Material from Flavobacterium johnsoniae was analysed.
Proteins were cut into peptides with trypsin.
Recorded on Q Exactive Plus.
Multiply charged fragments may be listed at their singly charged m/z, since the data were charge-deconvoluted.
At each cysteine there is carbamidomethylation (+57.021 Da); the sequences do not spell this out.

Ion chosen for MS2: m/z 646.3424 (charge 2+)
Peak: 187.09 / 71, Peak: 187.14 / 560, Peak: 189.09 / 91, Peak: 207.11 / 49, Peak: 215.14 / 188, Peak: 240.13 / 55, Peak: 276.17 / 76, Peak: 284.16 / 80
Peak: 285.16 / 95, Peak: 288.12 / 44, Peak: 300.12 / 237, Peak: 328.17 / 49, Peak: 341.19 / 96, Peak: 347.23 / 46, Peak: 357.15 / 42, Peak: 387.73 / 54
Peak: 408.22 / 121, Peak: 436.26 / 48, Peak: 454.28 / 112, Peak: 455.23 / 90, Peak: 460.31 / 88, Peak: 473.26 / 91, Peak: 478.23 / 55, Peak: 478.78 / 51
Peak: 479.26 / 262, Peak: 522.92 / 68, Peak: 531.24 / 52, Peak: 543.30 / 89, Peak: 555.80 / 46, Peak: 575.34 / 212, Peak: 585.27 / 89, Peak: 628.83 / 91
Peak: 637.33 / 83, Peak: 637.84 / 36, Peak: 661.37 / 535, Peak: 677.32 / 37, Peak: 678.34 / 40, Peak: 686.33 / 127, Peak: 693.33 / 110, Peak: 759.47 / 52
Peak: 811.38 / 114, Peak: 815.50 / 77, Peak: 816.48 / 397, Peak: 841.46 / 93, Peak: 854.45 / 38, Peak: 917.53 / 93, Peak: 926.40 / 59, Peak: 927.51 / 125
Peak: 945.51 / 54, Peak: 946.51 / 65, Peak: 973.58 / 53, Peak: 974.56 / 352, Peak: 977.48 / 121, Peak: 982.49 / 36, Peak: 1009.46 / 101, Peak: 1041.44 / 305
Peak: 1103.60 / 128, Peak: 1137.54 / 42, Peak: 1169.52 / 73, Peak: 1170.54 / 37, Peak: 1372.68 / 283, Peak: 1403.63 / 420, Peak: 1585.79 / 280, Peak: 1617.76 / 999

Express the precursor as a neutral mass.
1290.670 Da, which is the difference m/z − 1.00728 multiplied by 2.

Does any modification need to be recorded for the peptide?
Yes. Modification list: deamidation on N9.

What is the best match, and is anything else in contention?
STEGTGIAN(+0.98)LTVK
Est. probability: 99%

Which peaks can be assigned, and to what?
b2+ = 189.09, TEG internal = 288.12, b3-H2O+ = 300.12, y3+ = 347.23, b4-H2O+ = 357.15, y4+ = 460.31, y10-H2O++ = 478.78, y11-H2O++ = 543.30, y5+ = 575.34, precursor-H2O++ = 637.33, y7+ = 759.47, y8+ = 816.48, y9+ = 917.53, y10+ = 974.56, y11+ = 1103.60

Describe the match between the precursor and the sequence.
Using the theoretical m/z of 646.3406, one obtains an error of +2.7 ppm.